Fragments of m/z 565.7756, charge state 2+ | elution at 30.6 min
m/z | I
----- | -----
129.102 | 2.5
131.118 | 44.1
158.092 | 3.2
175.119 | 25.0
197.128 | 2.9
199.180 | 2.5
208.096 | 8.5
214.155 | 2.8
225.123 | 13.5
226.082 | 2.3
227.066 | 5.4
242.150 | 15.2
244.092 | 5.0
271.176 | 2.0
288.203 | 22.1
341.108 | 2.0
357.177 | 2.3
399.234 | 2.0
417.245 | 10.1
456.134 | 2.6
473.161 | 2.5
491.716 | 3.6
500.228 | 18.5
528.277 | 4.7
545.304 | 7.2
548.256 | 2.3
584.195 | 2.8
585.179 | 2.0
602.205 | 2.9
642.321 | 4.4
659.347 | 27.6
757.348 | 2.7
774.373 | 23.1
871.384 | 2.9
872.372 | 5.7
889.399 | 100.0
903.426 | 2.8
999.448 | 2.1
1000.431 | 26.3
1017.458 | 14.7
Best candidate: LQDDNQELR, probability 99%
Modifications: none
Formula: C45H75N15O19
Theoretical neutral mass: 1129.5364 Da
Mass error: +0.2 ppm
Intensity explained: 79%
Bonds covered: 8 of 8
Neutral mass: 1129.537 Da
Labelled peaks: {"y1-NH3": 158.09, "y1": 175.12, "a2": 214.16, "b2-NH3": 225.12, "b2": 242.15, "int. QD": 244.09, "y2-NH3": 271.18, "y2": 288.20, "b3": 357.18, "y3-H2O": 399.23, "y3": 417.25, "int. QDDN": 473.16, "y8-H2O 2+": 500.23, "y4-NH3": 528.28, "y4": 545.30, "y5-NH3": 642.32, "y5": 659.35, "y6-NH3": 757.35, "y6": 774.37, "y7-H2O": 871.38, "y7-NH3": 872.37, "y7": 889.40, "y8-H2O": 999.45, "y8-NH3": 1000.43, "y8": 1017.46}

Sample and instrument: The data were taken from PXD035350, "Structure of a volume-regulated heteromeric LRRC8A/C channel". The study covers Homo sapiens and Mus musculus. The protein sample was treated with trypsin for digestion. The instrument in this experiment was Orbitrap Exploris 480.